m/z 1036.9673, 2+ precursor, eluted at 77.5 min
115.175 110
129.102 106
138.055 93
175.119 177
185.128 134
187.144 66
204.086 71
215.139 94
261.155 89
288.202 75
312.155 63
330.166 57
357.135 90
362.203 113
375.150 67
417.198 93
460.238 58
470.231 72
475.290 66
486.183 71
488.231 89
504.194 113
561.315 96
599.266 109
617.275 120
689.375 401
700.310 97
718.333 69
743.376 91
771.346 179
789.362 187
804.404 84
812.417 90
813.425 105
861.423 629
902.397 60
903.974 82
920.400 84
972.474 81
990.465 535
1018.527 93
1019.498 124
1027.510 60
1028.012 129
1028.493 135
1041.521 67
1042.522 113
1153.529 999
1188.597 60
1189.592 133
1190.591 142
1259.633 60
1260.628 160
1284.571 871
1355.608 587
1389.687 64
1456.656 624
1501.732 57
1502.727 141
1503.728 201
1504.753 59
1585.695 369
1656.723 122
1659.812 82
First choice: LTDSAETAMYEGDGAC[Carbamidomethyl]LLR 99%
Modifications: carbamidomethylation on C16 | Calculated monoisotopic mass: 2071.9191 Da | Precursor error: +0.5 ppm | Bonds covered: 15 of 18 | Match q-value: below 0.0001 | Residues whose order the peaks leave open: L1-T2, G14-A15, C16-L17
Peak assignments: y_1 at 175.119, a_2 at 187.144, b_2 at 215.139, y_2 at 288.202, b_3-H2O at 312.155, b_3 at 330.166, internal TDSA at 375.150, b_4 at 417.198, a_5 at 460.238, b_5 at 488.231, y_4 at 561.315, b_6-H2O at 599.266, b_6 at 617.275, y_6 at 689.375, b_7-H2O at 700.310, b_8-H2O at 771.346, b_8 at 789.362, y_7 at 804.404, y_8 at 861.423, b_9-H2O at 902.397, b_9 at 920.400, y_9 at 990.465, y_10 at 1153.529, y_11 at 1284.571, y_12 at 1355.608, y_13 at 1456.656, y_14 at 1585.695, y_15 at 1656.723
Likely co-fragmented peptide: LAVEGVNQAFTQSSYLTNK, charge 2, m/z 1035.53; its peaks: b_2 at 185.128, y_2 at 261.155, y_3 at 362.203, y_4 at 475.290, y_7 at 812.417, y_9 at 1041.521, y_11 at 1259.633, y_13 at 1501.732

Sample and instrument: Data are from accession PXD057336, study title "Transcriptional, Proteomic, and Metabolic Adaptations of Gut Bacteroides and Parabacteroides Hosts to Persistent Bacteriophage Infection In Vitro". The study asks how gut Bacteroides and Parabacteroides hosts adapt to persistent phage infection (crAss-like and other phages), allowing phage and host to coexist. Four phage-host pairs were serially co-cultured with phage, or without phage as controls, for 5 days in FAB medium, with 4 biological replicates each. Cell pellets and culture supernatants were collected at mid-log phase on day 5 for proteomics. Proteolysis: trypsin. Spectra were acquired by HCD fragmentation; the instrument was Orbitrap Exploris 480.